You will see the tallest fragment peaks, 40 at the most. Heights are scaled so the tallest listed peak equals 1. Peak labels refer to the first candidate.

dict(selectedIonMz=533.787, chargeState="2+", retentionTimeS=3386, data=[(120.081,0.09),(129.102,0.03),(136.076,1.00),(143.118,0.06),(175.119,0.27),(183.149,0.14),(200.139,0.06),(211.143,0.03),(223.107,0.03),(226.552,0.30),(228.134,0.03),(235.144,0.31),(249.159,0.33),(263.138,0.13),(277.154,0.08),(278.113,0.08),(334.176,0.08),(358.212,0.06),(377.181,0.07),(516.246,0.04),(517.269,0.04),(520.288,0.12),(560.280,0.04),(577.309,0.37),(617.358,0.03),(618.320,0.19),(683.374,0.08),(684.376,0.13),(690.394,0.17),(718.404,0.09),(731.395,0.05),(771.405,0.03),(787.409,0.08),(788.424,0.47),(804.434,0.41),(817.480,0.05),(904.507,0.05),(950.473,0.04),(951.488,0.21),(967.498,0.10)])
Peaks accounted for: immonium F = 120.081, immonium Y = 136.076, y1 = 175.119, internal NL-CO = 200.139, internal NL = 228.134, a2 = 235.144, b2 = 263.138, internal YN = 278.113, b3 = 377.181, y4 = 520.288, y5-NH3 = 560.280, y5 = 577.309, y6 = 690.394, y7-NH3 = 787.409, y7 = 804.434, y8-NH3 = 950.473, y8 = 967.498
Candidates: {"VYNLGPTFR": "firm"}
Share of listed intensity explained: 56%
From protein: Asparagine--tRNA ligase (asnS, A0ABX5QS12)
Species: Fervidobacterium changbaicum
Observed mass: 1065.559 Da
Further peaks fit a co-eluting peptide: IYGITNLDR/2 at m/z 532.79, with b2 = 277.154, b3 = 334.176, y4 = 517.269, y5 = 618.320, y7 = 788.424, y8 = 951.488

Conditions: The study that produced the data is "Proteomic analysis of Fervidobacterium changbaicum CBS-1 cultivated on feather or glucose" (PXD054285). Sampled organism(s): Fervidobacterium changbaicum. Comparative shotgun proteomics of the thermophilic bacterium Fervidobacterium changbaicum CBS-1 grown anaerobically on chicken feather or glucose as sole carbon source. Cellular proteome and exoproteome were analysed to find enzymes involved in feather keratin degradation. Sample conditions: strain: CBS-1; genome: CP026721. Peptides were generated by digestion with trypsin. Spectrometer: Orbitrap Exploris 480.